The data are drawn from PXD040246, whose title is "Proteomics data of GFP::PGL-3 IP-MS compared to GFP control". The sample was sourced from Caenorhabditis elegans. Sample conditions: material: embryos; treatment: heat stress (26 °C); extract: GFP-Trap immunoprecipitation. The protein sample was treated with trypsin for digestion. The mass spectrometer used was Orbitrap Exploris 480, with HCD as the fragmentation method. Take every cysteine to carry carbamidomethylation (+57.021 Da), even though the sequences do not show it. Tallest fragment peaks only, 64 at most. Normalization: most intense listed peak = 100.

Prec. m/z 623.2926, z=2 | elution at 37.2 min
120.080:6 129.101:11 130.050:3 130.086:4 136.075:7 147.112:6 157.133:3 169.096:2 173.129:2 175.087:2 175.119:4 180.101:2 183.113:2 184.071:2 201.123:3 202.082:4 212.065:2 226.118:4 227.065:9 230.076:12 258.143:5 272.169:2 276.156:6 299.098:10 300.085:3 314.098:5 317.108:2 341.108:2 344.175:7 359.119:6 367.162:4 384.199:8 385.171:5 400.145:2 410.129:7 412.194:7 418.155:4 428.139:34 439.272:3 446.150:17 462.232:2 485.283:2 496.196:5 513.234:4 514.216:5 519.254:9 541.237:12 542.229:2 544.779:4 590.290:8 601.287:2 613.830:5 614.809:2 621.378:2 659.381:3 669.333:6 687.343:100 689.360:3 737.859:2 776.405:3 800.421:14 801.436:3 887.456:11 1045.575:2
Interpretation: [+42.0106]-SDNSLPAGWEK
Match confidence: confident
Theoretical neutral mass: 1244.5673 Da
Mass error: +2.7 ppm
Matched intensity: 74%
Cleavages seen: 9 of 10
Neutral mass: 1244.571 Da
Identified fragments: {"147.112": "y1+", "276.156": "y2+", "462.232": "y3+", "519.254": "y4+", "590.290": "y5+", "687.343": "y6+", "344.175": "y6++", "800.421": "y7+", "887.456": "y8+", "130.050": "b1+", "359.119": "b3+", "446.150": "b4+", "129.101": "y1-H2O+", "130.086": "y1-NH3+", "258.143": "y2-H2O+", "669.333": "y6-H2O+", "227.065": "b2-H2O+", "341.108": "b3-H2O+", "428.139": "b4-H2O+", "418.155": "a4+", "169.096": "int(PA)", "173.129": "int(SL-CO)", "183.113": "int(SL-H2O)", "184.071": "int(NS-H2O)", "201.123": "int(SL)", "202.082": "int(NS)", "226.118": "int(PAG)", "230.076": "int(DN)", "299.098": "int(DNS-H2O)", "317.108": "int(DNS)", "412.194": "int(PAGW)", "541.237": "int(PAGWE)"}